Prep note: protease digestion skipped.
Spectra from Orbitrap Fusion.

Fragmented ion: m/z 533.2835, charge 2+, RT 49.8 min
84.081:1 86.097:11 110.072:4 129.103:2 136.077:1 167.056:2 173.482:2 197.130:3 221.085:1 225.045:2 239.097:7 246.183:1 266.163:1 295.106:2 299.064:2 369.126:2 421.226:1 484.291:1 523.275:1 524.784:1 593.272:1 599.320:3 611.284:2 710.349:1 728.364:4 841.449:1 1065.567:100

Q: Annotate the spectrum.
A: precursor 1065.567, imm L/I 86.097, y6 728.364, imm H 110.072, y5 599.320, a2 197.130, imm K-NH3 84.081, y7 841.449, y6-H2O 710.349, y4 484.291, y2 246.183, y7(2+) 421.226

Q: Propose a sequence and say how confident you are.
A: [Gln->pyro-Glu]-QILEDTHKV
Reliability: 99%

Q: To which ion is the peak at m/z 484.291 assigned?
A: That peak, m/z 484.291, is y4: the last 4 residues (THKV), charge 1+.

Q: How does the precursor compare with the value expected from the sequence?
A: By calculation the m/z is 533.2824, which means an error of +2.1 ppm.

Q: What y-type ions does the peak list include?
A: y2, y4, y5, y6 and y7.

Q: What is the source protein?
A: Zinc finger SWIM domain-containing protein 1 (ZSWIM1, Q9BR11), residues 366 to 374.